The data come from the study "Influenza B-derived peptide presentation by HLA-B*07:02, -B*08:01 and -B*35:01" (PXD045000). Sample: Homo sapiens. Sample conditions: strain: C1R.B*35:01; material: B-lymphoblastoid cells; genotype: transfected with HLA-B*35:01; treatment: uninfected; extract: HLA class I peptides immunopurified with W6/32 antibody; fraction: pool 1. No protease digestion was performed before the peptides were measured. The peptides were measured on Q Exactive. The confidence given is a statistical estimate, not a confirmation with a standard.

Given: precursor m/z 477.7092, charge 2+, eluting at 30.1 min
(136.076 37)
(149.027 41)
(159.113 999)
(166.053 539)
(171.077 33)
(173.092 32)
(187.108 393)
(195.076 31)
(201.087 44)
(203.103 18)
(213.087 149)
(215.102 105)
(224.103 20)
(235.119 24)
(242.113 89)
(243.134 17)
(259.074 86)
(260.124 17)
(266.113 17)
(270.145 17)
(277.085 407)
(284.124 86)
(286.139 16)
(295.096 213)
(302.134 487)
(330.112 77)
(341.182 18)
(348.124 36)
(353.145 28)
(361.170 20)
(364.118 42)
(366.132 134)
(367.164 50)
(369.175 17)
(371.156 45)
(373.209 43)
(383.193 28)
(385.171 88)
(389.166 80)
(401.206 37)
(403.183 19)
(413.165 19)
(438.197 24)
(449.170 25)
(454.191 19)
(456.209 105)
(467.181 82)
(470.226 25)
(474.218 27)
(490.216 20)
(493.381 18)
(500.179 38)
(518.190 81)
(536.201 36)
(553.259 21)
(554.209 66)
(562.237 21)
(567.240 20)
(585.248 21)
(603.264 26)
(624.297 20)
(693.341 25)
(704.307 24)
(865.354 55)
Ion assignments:
166.053 y1 +M[Oxidation]
295.096 y2 +E
366.132 y3 +A
467.181 y4 +T
554.209 y5 +S
187.108 b2 +SV
302.134 b3 +D
401.206 b4 +V
277.085 y2-H2O
348.124 y3-H2O
403.183 y4-CH4SO
449.170 y4-H2O
490.216 y5-CH4SO
536.201 y5-H2O
704.307 y7-CH4SO
284.124 b3-H2O
383.193 b4-H2O
470.226 b5-H2O
159.113 a2
373.209 a4
173.092 internal-TA
201.087 internal-AE
215.102 internal-VD
242.113 internal-STA-H2O
260.124 internal-STA
389.166 internal-STAE
ID: SVDVSTAEM[Oxidation]
Posterior probability: 99%
Modifications: oxidation on M9
Formula: C37H63N9O18S
Monoisotopic mass: 953.4012 Da
Error: +2.8 ppm
Share of listed intensity explained: 74%
Bond coverage: 7 of 8
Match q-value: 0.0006
Protein match: Lysosomal-trafficking regulator (LYST, Q99698)
Species: Homo sapiens